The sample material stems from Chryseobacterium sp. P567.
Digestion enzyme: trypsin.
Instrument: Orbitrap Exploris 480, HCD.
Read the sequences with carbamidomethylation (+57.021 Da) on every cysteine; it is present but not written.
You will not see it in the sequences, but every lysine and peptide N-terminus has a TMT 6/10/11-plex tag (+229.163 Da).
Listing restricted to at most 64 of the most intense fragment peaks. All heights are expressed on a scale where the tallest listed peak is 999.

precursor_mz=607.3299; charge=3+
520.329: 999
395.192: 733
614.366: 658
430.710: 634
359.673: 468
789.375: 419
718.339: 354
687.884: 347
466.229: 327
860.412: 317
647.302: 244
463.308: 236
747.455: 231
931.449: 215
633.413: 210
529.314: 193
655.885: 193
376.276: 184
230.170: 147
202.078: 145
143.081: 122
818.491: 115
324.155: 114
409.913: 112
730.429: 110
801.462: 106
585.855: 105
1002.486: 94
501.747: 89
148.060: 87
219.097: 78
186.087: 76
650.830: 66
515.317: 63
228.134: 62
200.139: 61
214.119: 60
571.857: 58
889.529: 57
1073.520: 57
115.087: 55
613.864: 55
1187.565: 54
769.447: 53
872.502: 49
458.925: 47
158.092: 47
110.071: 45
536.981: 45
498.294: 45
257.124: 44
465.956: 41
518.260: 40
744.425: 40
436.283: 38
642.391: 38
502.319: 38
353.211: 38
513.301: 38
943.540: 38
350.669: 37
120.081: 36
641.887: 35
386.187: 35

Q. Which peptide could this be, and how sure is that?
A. KHFGELGM[Oxidation]LNAE [99%]

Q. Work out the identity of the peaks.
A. 614.366 (b7^2), 687.884 (b8^2), 529.314 (b5^2), 230.170 (cleaved tag), 585.855 (b6^2), 148.060 (y1), 219.097 (y2), 110.071 (imm. H), 744.425 (b9^2), 436.283 (b3^2), 120.081 (imm. F)

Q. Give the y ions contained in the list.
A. y1 and y2.

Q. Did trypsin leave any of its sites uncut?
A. Yes; the enzyme missed 1, after K1.

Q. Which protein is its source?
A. Peptide methionine sulfoxide reductase MsrA (msrA, A0A411DSG7, Chryseobacterium indologenes), residues 173 to 184.

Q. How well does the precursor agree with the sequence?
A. The calculated m/z comes out at 607.3307, for an error of -1.4 ppm.